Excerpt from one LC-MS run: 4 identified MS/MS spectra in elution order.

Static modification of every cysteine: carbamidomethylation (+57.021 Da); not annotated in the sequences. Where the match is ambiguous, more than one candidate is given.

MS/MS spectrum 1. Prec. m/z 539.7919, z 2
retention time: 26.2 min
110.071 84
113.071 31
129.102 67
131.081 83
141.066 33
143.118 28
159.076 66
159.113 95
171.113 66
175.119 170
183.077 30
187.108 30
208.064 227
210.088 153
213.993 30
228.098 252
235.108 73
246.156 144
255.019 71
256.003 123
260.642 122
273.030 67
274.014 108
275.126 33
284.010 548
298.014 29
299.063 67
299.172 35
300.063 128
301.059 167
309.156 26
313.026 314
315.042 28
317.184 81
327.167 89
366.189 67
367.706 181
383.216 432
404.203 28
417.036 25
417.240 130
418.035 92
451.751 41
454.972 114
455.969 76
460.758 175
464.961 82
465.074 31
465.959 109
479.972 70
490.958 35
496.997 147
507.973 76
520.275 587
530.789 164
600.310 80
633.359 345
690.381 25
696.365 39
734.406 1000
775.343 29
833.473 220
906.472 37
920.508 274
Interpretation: GTSVTLHHAR - 99%
Mass error: +1.2 ppm
Ions assigned: 110.071 = immonium H | 131.081 = a2+ | 141.066 = b2-H2O+ | 159.076 = b2+ | 159.113 = int(SV-CO) | 175.119 = y1+ | 187.108 = int(SV) | 228.098 = b3-H2O+ | 246.156 = y2+ | 275.126 = int(HH) | 317.184 = y5++ | 327.167 = b4-H2O+ | 366.189 = y3-NH3+ | 367.706 = y6++ | 383.216 = y3+ | 417.240 = y7++ | 451.751 = y8-H2O++ | 460.758 = y8++ | 520.275 = y4+ | 530.789 = parent-H2O++ | 633.359 = y5+ | 696.365 = b7+ | 734.406 = y6+ | 833.473 = y7+ | 920.508 = y8+

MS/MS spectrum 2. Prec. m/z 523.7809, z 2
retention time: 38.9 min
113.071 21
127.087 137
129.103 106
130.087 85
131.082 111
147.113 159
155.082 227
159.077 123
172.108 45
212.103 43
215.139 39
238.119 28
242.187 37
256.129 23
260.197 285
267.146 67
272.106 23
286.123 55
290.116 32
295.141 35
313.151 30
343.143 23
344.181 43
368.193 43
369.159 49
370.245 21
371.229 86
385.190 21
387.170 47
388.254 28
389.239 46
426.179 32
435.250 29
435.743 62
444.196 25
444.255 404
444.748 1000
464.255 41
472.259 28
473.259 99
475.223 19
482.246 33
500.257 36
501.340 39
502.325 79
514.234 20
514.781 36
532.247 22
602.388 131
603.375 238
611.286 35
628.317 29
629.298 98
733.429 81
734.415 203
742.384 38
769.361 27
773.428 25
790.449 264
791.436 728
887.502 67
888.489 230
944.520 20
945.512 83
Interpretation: TGPGMTLQ(deam)LK - 99%
Mass error: -0.5 ppm
Ions assigned: 127.087 = int(GP-CO) | 129.103 = y1-H2O+ | 130.087 = y1-NH3+ | 131.082 = a2+ | 147.113 = y1+ | 155.082 = int(GP) | 159.077 = b2+ | 212.103 = int(GPG) | 215.139 = int(TL) | 238.119 = b3-H2O+ | 242.187 = y2-H2O+ | 256.129 = b3+ | 260.197 = y2+ | 272.106 = int(GMT-H2O) | 286.123 = int(PGM) | 290.116 = int(GMT) | 295.141 = b4-H2O+ | 313.151 = b4+ | 343.143 = int(GPGM) | 344.181 = int(TLQ(deam)) | 371.229 = y3-H2O+ | 387.170 = int(PGMT) | 389.239 = y3+ | 426.179 = b5-H2O+ | 435.743 = y8-H2O++ | 444.196 = b5+ | 444.748 = y8++ | 464.255 = y9-H2O++ | 473.259 = y9++ | 475.223 = int(MTLQ(deam)) | 500.257 = int(PGMTL) | 502.325 = y4+ | 514.781 = parent-H2O++ | 603.375 = y5+ | 629.298 = int(PGMTLQ(deam)) | 734.415 = y6+ | 769.361 = b8-H2O+ | 773.428 = y7-H2O+ | 791.436 = y7+ | 888.489 = y8+ | 945.512 = y9+

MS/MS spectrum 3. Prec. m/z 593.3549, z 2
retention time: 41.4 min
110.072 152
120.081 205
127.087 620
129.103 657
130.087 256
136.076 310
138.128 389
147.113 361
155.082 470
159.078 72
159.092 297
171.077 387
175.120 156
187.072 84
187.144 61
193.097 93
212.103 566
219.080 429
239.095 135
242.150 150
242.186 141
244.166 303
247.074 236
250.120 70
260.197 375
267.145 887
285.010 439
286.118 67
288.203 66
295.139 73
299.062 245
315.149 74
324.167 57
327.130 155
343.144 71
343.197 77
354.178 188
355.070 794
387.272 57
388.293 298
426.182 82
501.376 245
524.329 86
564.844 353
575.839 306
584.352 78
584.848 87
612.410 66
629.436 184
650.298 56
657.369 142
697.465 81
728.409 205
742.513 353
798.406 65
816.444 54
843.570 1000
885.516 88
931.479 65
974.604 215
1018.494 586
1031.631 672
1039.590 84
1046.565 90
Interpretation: GPGMTLQLKLK - 99%
Mass error: +0.1 ppm
Ions assigned: 127.087 = a2+ | 129.103 = y1-H2O+ | 130.087 = y1-NH3+ | 147.113 = y1+ | 155.082 = b2+ | 212.103 = b3+ | 242.150 = int(LQ) | 242.186 = y2-H2O+ | 260.197 = y2+ | 315.149 = a4+ | 343.144 = b4+ | 343.197 = int(TLQ) | 388.293 = y3+ | 426.182 = b5-H2O+ | 501.376 = y4+ | 564.844 = y10++ | 584.352 = parent-H2O++ | 584.848 = parent-NH3++ | 612.410 = y5-NH3+ | 629.436 = y5+ | 742.513 = y6+ | 843.570 = y7+ | 974.604 = y8+ | 1031.631 = y9+ | 1039.590 = b10+

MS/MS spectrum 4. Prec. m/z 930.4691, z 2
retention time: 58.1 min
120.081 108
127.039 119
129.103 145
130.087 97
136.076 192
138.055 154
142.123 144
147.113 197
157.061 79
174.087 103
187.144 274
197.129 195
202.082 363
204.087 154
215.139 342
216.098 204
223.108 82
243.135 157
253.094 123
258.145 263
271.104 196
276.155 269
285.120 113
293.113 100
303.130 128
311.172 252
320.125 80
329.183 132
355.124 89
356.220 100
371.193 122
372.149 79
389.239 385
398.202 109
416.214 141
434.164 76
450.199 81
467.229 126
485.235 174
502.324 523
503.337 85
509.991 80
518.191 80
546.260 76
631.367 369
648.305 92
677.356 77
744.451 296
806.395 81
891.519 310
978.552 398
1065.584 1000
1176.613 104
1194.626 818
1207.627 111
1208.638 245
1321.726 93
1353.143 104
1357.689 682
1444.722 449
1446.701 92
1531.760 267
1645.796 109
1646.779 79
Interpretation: LTNSSYESSFLELLEK - 99%
Mass error: +1.9 ppm
Ions assigned: 120.081 = immonium F | 129.103 = y1-H2O+ | 130.087 = y1-NH3+ | 136.076 = immonium Y | 147.113 = y1+ | 174.087 = int(NS-CO) | 187.144 = a2+ | 197.129 = b2-H2O+ | 202.082 = int(NS) | 215.139 = b2+ | 216.098 = int(TN) | 243.135 = int(LE) | 258.145 = y2-H2O+ | 276.155 = y2+ | 285.120 = int(TNS-H2O) | 293.113 = int(YE) | 303.130 = int(TNS) | 311.172 = b3-H2O+ | 329.183 = b3+ | 356.220 = int(LEL) | 389.239 = y3+ | 398.202 = b4-H2O+ | 416.214 = b4+ | 485.235 = b5-H2O+ | 502.324 = y4+ | 631.367 = y5+ | 648.305 = b6-H2O+ | 744.451 = y6+ | 891.519 = y7+ | 978.552 = y8+ | 1065.584 = y9+ | 1176.613 = y10-H2O+ | 1194.626 = y10+ | 1357.689 = y11+ | 1444.722 = y12+ | 1531.760 = y13+ | 1645.796 = y14+

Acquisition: The origin of the sample is Homo sapiens. Fragmentation was carried out by HCD.